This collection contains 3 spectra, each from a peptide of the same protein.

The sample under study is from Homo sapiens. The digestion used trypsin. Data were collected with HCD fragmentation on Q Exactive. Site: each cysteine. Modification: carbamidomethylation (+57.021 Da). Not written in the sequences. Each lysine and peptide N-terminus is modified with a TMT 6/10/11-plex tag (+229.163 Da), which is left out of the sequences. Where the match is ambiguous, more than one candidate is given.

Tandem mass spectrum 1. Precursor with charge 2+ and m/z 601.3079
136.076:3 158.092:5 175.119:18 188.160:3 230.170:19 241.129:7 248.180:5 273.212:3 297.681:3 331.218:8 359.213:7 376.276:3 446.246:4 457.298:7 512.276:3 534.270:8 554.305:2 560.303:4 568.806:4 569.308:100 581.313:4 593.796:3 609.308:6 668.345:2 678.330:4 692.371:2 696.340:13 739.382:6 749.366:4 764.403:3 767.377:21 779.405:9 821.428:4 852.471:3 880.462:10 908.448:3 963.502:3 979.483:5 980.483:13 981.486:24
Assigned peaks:
136.076 imm. Y
158.092 y1-NH3+
175.119 y1+
230.170 whole tag
331.218 a1+
359.213 b1+
446.246 b2+
569.308 precursor-CH4SO++
581.313 a3+
609.308 b3+
668.345 a4+
678.330 b4-H2O+
692.371 y6-CH4SO+
696.340 b4+
739.382 a5+
749.366 b5-H2O+
767.377 b5+
779.405 y7-CH4SO+
852.471 a6+
880.462 b6+
963.502 b7-CH4SO+
Matches:
  ESYSALM[Oxidation]R: 99%

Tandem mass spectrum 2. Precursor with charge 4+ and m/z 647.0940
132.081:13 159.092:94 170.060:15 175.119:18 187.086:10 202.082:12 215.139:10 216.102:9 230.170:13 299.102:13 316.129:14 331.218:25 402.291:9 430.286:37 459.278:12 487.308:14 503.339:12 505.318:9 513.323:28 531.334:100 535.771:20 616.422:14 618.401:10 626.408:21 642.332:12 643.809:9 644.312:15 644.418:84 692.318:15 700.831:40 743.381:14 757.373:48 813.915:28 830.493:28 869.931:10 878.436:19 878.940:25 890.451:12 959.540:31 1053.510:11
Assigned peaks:
159.092 imm. W
175.119 y1+
202.082 NS internal
215.139 TI internal
230.170 whole tag
316.129 WE internal
331.218 b1+
402.291 a2+
430.286 b2+
459.278 y3+
503.339 a3+
513.323 b3-H2O+
531.334 b3+
535.771 y8++
616.422 a4+
626.408 b4-H2O+
642.332 y5-NH3+
643.809 y10++
644.418 b4+
692.318 y11-NH3++
700.831 y11++
743.381 y6-NH3+
757.373 y12++
813.915 y13++
830.493 b5+
869.931 y14-NH3++
878.436 y14++
878.940 y14++ 13C
890.451 y7-NH3+
959.540 b6+
1053.510 y8-NH3+
Matches:
  TVTIWEIINSEYFTAEQRR: 99%

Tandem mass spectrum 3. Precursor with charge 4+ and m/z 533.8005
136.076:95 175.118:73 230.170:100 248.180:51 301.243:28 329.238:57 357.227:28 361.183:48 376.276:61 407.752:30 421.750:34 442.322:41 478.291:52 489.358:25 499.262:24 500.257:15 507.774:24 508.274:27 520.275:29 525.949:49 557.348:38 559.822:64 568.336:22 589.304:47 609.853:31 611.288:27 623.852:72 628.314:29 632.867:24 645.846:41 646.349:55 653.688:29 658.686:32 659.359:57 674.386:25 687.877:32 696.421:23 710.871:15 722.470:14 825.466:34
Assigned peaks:
136.076 imm. Y
175.118 y1+
230.170 whole tag
301.243 a1+
329.238 b1+
357.227 b4++
361.183 y3+
421.750 b5++
442.322 b2+
478.291 b6++
499.262 y8-NH3++
500.257 y4-NH3+
507.774 y8++
508.274 y8++ 13C
525.949 y12+++
557.348 b3+
559.822 b7++
589.304 y9++
623.852 b8++
628.314 y5-NH3+
645.846 y10++
646.349 y10++ 13C
687.877 b9++
696.421 b4-NH3+
825.466 b5-NH3+
Matches:
  VIDRELYQQLQRGER: 99%

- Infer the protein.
  Plectin (PLEC, Q15149).